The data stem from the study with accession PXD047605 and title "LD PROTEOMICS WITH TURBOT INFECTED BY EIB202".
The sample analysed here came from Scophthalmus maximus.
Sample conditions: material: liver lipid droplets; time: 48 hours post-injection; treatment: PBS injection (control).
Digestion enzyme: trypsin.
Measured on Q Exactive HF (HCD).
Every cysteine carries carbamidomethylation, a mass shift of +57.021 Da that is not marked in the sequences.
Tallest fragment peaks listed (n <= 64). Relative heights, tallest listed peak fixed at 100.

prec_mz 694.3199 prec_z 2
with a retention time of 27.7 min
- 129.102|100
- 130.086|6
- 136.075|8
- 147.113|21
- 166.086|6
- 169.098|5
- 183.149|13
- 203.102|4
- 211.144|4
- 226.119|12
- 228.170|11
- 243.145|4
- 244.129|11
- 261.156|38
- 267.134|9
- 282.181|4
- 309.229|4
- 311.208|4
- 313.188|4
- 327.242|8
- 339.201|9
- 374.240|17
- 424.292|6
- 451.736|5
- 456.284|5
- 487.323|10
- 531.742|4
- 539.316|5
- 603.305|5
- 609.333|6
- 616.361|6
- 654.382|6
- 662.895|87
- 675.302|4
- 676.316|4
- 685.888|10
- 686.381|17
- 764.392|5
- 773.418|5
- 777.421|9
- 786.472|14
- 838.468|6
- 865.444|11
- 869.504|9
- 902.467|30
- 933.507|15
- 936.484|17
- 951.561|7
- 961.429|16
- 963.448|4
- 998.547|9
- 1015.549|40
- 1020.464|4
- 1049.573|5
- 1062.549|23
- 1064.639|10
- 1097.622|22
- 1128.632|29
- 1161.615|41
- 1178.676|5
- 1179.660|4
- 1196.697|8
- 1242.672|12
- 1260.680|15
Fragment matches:
y_1 166.086
y_2 267.134
b_2 243.145
b_9 1020.464
b_2-NH3 226.119
immonium Y 136.075
Possible peptides:
- KNEVADYEATTF - 0.65
Measured neutral mass: 1386.625 Da